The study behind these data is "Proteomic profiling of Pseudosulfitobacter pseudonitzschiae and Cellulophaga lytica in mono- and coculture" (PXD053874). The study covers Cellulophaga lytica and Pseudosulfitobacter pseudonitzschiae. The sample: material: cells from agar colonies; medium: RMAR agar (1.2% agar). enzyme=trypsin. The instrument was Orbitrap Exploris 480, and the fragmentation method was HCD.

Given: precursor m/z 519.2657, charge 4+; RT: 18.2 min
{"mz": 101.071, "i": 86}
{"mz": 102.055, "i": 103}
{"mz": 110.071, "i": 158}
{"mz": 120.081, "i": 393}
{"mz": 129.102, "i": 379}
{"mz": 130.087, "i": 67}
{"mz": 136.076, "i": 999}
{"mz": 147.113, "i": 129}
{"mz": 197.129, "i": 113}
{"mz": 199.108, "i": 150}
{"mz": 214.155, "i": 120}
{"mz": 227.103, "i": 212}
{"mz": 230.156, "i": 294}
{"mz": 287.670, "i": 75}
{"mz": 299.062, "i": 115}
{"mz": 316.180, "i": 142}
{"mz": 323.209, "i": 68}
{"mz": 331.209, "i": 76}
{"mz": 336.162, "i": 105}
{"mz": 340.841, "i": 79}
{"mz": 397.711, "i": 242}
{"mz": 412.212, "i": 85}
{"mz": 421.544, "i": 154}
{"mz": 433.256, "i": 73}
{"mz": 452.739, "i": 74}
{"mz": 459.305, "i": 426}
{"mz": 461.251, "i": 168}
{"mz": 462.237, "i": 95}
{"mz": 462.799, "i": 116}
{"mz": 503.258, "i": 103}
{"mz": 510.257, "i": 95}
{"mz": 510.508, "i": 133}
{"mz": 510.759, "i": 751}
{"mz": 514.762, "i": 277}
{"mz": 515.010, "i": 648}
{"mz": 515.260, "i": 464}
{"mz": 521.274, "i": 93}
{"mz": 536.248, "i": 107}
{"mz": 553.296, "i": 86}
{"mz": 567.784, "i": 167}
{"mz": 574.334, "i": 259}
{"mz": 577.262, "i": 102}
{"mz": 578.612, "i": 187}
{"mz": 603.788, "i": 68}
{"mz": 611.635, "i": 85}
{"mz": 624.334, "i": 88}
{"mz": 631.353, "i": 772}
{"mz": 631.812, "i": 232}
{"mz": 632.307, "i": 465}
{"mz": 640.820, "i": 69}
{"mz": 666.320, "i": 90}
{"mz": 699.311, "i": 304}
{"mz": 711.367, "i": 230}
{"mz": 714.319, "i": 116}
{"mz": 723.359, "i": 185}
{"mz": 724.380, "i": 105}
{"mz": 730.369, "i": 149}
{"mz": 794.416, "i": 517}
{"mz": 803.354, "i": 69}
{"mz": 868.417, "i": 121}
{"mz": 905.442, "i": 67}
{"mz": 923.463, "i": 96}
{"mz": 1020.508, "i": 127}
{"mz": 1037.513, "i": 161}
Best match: QLVHFDKADPEYGN[Deamidated]GVRK
Estimated confidence: 99%
Calculated mass: 2073.0280 Da
Error: +2.8 ppm
Bonds covered: 10 of 17
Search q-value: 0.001
Species: Cellulophaga lytica
Peak annotations:
101.071  a1
102.055  imm E
110.071  imm H
120.081  imm F
129.102  y1-H2O
130.087  y1-NH3
136.076  imm Y
147.113  y1
199.108  internal PE-CO
214.155  a2
227.103  internal PE
230.156  y4++
287.670  y5++
316.180  y6++
323.209  b3-H2O
340.841  y9+++
397.711  y7++
459.305  y4
461.251  b4-NH3
462.237  y8++
510.759  y9++
514.762  prec-H2O++++
515.010  prec-NH3++++
515.260  prec-NH3++++ 13C
567.784  b10-NH3++
574.334  y5
578.612  y15+++
603.788  y11++
611.635  y16+++
631.353  y6
631.812  b11-H2O++
632.307  b11-NH3++
640.820  b11++
794.416  y7
905.442  y8-H2O
923.463  y8
1020.508  y9
1037.513  b9-NH3